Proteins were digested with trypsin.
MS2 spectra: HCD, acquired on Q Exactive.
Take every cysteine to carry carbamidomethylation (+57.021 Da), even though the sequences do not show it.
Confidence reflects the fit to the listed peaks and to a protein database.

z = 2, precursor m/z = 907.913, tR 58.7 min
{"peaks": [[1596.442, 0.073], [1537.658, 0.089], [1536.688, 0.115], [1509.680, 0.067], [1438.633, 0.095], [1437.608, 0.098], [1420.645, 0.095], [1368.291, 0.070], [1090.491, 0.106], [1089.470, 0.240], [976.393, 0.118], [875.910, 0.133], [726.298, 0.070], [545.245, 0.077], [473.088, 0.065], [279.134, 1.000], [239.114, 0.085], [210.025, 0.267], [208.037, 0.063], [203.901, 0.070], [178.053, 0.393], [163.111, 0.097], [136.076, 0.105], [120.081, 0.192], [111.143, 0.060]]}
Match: THN[Deamidated]GESVSYLFSNVPY
Conf.: likely, 80%
Runners-up: another sequence or form (unlikely, 20%)
Peak identities: 120.081 -> imm. F | 136.076 -> imm. Y | 239.114 -> b2 | 279.134 -> y2 | 545.245 -> b10++ | 726.298 -> b7 | 976.393 -> b9 | 1089.470 -> b10 | 1437.608 -> b13 | 1536.688 -> b14